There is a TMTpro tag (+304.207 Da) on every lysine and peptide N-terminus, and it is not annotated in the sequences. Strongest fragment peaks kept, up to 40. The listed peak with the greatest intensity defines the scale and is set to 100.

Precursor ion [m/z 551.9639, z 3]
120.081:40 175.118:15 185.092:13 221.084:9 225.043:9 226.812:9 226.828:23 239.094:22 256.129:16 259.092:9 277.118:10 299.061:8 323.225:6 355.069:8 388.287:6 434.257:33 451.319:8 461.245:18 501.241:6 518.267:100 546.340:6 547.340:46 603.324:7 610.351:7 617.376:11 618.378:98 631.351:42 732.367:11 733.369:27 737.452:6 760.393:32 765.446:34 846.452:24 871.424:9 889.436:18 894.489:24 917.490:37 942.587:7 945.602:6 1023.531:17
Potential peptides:
1. EIAFEELGSQAR: 99%
Mods: only the fixed ones | Explained intensity: 66% | Backbone bonds with an ion: 9 of 11 | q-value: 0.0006 | Observed mass: 1652.870 Da
Assigned peaks: 120.081 -> imm F | 175.118 -> y1 | 259.092 -> internal-EE | 277.118 -> internal-FE | 434.257 -> b1 | 461.245 -> y4 | 501.241 -> y5-NH3 | 518.267 -> y5 | 547.340 -> b2 | 618.378 -> b3 | 631.351 -> y6 | 737.452 -> a4 | 760.393 -> y7 | 765.446 -> b4 | 871.424 -> y8-H2O | 889.436 -> y8 | 894.489 -> b5 | 1023.531 -> b6

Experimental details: Proteins were proteolysed with trypsin. Run on Orbitrap Fusion Lumos.